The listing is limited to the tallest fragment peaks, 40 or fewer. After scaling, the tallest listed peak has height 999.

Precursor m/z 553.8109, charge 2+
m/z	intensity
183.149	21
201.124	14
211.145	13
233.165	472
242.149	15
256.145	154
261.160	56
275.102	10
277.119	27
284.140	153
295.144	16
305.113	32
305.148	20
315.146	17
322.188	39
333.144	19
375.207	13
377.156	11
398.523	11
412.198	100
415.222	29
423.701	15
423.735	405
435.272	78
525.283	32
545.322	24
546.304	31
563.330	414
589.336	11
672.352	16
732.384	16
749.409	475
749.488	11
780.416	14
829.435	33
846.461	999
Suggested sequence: FIPWQLFR
Probability: 99%
Alternative assignments: -
Modified residues: none; Calculated mass: 1105.6073 Da; Explained intensity: 94%; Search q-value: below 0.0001; From protein: Uncharacterized protein (CT0118, Q8KG50); Measured neutral mass: 1105.607 Da; Order not shown by the fragments: F1-I2, F7-R8
Peak identities:
m/z 846.46: y6
m/z 749.41: y5
m/z 233.17: a2
m/z 563.33: y4
m/z 423.74: y6^2
m/z 256.15: int(PW-28)
m/z 284.14: int(PW)
m/z 412.20: int(PWQ)
m/z 435.27: y3
m/z 261.16: b2
m/z 322.19: y2
m/z 829.44: y6-17
m/z 525.28: int(IPWQ)
m/z 546.30: y4-17
m/z 415.22: y6-17^2
m/z 545.32: y4-18
m/z 183.15: int(IP-28)
m/z 315.15: int(WQ)
m/z 732.38: y5-17
m/z 672.35: b5
m/z 242.15: int(QL)
m/z 211.15: int(IP)
m/z 375.21: y5^2

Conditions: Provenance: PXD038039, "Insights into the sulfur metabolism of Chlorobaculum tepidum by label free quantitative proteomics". The biological material was derived from Chlorobaculum tepidum TLS. Conditions of this sample: material: whole cell lysate; time: 20 hours post incubation. Digestion enzyme: trypsin. Fragmentation by HCD.